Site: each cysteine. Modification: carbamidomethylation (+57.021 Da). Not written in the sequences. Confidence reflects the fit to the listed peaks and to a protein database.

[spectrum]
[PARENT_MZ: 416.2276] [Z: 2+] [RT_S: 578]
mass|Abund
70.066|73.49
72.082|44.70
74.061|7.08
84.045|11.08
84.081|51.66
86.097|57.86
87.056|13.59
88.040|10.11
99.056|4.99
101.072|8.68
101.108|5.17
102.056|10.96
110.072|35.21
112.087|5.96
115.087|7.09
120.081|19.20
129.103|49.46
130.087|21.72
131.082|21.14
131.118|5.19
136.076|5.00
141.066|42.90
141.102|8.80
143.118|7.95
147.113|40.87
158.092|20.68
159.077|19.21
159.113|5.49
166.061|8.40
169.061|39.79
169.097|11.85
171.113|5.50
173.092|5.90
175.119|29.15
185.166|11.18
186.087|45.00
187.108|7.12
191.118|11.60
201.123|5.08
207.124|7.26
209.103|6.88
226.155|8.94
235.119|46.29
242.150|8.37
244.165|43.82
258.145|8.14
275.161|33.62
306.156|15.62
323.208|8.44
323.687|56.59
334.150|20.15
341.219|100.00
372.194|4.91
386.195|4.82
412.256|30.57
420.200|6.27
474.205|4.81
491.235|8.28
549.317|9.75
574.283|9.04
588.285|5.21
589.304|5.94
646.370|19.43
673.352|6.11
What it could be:
#1 ANPHAPPK [confident]
Precursor error: +0.9 ppm; Explained intensity: 65%; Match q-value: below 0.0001; Protein match: La-related protein 1 (larp-1, D5MCN2); Organism: Caenorhabditis elegans; Neutral mass: 830.441 Da; Order not shown by the fragments: A1-N2
Fragment ions:
- y3, 341.22
- imm(P), 70.07
- y6 2+, 323.69
- imm(K-NH3), 84.08
- y1-H2O, 129.10
- int(PH), 235.12
- b2, 186.09
- y2, 244.17
- y1, 147.11
- b2-NH3, 169.06
- imm(H), 110.07
- y5 2+, 275.16
- y4, 412.26
- y1-NH3, 130.09
- a2, 158.09
- y6, 646.37
- int(PHA), 306.16
- imm(N), 87.06
- int(AP), 169.10
- y5, 549.32
- y2-H2O, 226.16
- int(AP-CO), 141.10
- y3-H2O, 323.21
- b5, 491.24
- int(PH-CO), 207.12
- int(HA), 209.10
- b4, 420.20
- b6, 588.29
- imm(K), 101.11
- y7-NH3 2+, 372.19
- b5-NH3, 474.21

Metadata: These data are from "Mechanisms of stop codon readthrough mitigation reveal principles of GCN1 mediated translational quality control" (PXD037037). Organisms in this study: Caenorhabditis elegans and Homo sapiens. Protease: trypsin. The peptide ions were fragmented by HCD; the mass spectrometer was Q Exactive HF.